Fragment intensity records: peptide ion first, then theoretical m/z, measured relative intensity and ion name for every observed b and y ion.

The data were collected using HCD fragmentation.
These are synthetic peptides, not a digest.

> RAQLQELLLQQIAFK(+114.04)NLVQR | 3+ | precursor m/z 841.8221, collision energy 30
175.119 <150> = y1+;
303.178 <210> = y2+;
356.204 <20> = b3+;
363.698 <140> = b6++;
402.246 <150> = y3+;
420.240 <250> = b7++;
436.259 <50> = y6++;
469.288 <40> = b4+;
476.782 <350> = b8++;
509.793 <90> = y7++;
515.330 <90> = y4+;
533.324 <220> = b9++;
545.312 <140> = y8++;
597.347 <190> = b5+;
601.854 <70> = y9++;
629.373 <290> = y5+;
661.383 <360> = b11++;
665.883 <40> = y10++;
717.925 <130> = b12++;
726.389 <270> = b6+;
729.912 <40> = y11++;
786.454 <40> = y12++;
839.473 <549> = b7+;
871.511 <320> = y6+;
952.557 <869> = b8+;
1018.579 <539> = y7+;
1061.610 <40> = b17++;
1065.641 <579> = b9+;
1089.616 <999> = y8+;
1193.700 <280> = b10+;
1202.700 <340> = y9+;
1321.759 <130> = b11+;
1330.759 <170> = y10+;
1434.843 <60> = b12+;
1458.818 <140> = y11+;
1505.880 <30> = b13+;
1571.902 <30> = y12+;
1652.948 <30> = b14+

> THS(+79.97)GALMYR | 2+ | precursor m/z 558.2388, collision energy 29
175.119 <180> = y1+;
239.114 <999> = b2+;
338.182 <120> = y2+;
406.112 <60> = b3+;
463.134 <30> = b4+;
469.223 <150> = y3+;
507.715 <799> = y8++;
534.171 <90> = b5+;
582.307 <190> = y4+;
647.255 <60> = b6+;
653.344 <70> = y5+;
710.365 <659> = y6+;
778.295 <30> = b7+;
877.364 <619> = y7+

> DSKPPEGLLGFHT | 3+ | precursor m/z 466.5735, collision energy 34
120.066 <90> = y1+;
129.066 <10> = y2++;
203.066 <110> = b2+;
257.124 <879> = y2+;
287.653 <170> = y5++;
327.658 <30> = b6++;
331.161 <80> = b3+;
356.169 <60> = b7++;
404.193 <140> = y3+;
428.214 <200> = b4+;
461.214 <999> = y4+;
485.753 <50> = y9++;
525.267 <120> = b5+;
534.280 <190> = y10++;
574.298 <689> = y5+;
598.327 <40> = y11++;
654.309 <50> = b6+;
687.382 <40> = y6+;
711.331 <539> = b7+;
744.404 <130> = y7+;
824.415 <200> = b8+;
873.446 <20> = y8+;
970.499 <30> = y9+;
1067.552 <10> = y10+

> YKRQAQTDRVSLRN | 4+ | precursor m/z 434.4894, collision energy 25
430.241 <999> = y7++;
480.765 <136> = y8++;
481.931 <272> = y12+++;
524.629 <318> = y13+++;
544.794 <91> = y9++

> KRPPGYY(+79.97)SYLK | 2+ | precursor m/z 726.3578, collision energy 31
147.113 <549> = y1+;
260.197 <330> = y2+;
285.203 <739> = b2+;
423.260 <40> = y3+;
510.292 <40> = y4+;
515.231 <120> = b8++;
584.260 <100> = y9++;
596.763 <370> = b9++;
653.305 <440> = b10++;
662.310 <230> = y10++;
699.394 <40> = b6+;
753.322 <20> = y5+;
942.423 <80> = b7+;
973.407 <180> = y7+;
1029.455 <90> = b8+;
1070.459 <90> = y8+;
1167.512 <999> = y9+;
1192.519 <450> = b9+;
1305.603 <500> = b10+;
1323.613 <80> = y10+

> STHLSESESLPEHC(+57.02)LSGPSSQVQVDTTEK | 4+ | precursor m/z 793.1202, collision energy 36
147.113 <200> = y1+;
276.155 <180> = y2+;
326.146 <999> = b3+;
377.203 <350> = y3+;
439.230 <579> = b4+;
460.240 <70> = y8++;
478.251 <470> = y4+;
526.262 <180> = b5+;
593.278 <679> = y5+;
655.305 <240> = b6+;
692.346 <949> = y6+;
742.337 <170> = b7+;
797.844 <320> = b14++;
820.405 <929> = y7+;
854.386 <280> = b15++;
871.379 <180> = b8+;
897.902 <240> = b16++;
919.473 <719> = y8+;
926.413 <390> = b17++;
958.411 <400> = b9+;
1018.455 <60> = b19++;
1047.532 <70> = y9+;
1071.495 <300> = b10+;
1297.591 <70> = b12+;
1434.650 <50> = b13+